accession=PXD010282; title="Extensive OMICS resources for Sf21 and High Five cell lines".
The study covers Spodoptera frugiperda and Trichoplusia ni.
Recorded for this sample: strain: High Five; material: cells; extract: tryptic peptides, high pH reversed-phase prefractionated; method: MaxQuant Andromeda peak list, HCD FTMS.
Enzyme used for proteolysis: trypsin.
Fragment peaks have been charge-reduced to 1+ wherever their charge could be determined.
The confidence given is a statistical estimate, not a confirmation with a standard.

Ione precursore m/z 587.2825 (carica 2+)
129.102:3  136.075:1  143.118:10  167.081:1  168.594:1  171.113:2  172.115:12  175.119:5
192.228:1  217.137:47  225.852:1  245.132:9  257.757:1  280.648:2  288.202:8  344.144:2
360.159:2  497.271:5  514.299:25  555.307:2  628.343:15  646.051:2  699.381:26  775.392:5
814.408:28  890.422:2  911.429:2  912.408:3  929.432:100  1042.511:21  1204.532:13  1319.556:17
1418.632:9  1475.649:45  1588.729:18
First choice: MLDDANPEIR
Match probability: 0.99
Intensity explained: 67%
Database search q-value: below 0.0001
Protein's organism: Trichoplusia ni
Precursor neutral mass: 1172.550 Da
Residues the ladder does not order: P7-E8
Interpreted peaks:
129.102:3(n/a)  136.075:1(n/a)  143.118:10(n/a)  167.081:1(n/a)  168.594:1(n/a)  171.113:2(n/a)  172.115:12(n/a)  175.119:5(y1)
192.228:1(n/a)  217.137:47(a2)  225.852:1(n/a)  245.132:9(b2)  257.757:1(n/a)  280.648:2(n/a)  288.202:8(y2)  344.144:2(int LDD)
360.159:2(b3)  497.271:5(y4-NH3)  514.299:25(y4)  555.307:2(n/a)  628.343:15(y5)  646.051:2(n/a)  699.381:26(y6)  775.392:5(n/a)
814.408:28(y7)  890.422:2(n/a)  911.429:2(y8-H2O)  912.408:3(y8-NH3)  929.432:100(y8)  1042.511:21(y9)  1204.532:13(n/a)  1319.556:17(n/a)
1418.632:9(n/a)  1475.649:45(n/a)  1588.729:18(n/a)